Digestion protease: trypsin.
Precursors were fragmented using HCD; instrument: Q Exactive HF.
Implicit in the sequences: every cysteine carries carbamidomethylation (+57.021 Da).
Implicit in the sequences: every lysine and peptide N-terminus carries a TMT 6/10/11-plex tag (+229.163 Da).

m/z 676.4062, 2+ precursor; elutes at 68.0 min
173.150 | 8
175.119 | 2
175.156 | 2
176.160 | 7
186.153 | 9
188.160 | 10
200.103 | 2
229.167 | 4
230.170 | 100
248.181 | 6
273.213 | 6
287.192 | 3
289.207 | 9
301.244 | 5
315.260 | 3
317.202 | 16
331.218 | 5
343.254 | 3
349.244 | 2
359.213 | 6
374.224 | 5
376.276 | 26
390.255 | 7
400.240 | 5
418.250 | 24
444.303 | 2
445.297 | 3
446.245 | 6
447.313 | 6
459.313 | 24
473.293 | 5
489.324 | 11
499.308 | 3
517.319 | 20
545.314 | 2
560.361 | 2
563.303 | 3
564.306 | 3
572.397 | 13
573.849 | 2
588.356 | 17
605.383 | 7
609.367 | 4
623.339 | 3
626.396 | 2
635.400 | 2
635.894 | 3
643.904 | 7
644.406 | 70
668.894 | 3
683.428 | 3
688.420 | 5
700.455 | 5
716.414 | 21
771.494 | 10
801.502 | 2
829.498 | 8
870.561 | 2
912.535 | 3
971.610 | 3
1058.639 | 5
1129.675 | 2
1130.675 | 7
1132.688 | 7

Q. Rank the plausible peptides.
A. STVAQLM(ox)K
Reliability: 99%

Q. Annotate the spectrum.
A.
| m/z | ion |
|---|---|
| 230.170 | tag ion |
| 289.207 | a1 |
| 317.202 | b1 |
| 376.276 | y1 |
| 390.255 | a2 |
| 400.240 | b2-H2O |
| 418.250 | b2 |
| 459.313 | y2-CH4SO |
| 489.324 | a3 |
| 499.308 | b3-H2O |
| 517.319 | b3 |
| 560.361 | a4 |
| 572.397 | y3-CH4SO |
| 588.356 | b4 |
| 644.406 | prec-CH4SO^2+ |
| 688.420 | a5 |
| 700.455 | y4-CH4SO |
| 716.414 | b5 |
| 771.494 | y5-CH4SO |
| 801.502 | a6 |
| 829.498 | b6 |
| 870.561 | y6-CH4SO |
| 912.535 | b7-CH4SO |
| 971.610 | y7-CH4SO |

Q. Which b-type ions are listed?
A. b1, b2, b3, b4, b5 and b6.

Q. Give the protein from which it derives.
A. ATP synthase subunit alpha (EMIHUDRAFT_433142, R1D3D2), residues 245 to 252; the same sequence is also encoded elsewhere (other genes: 1).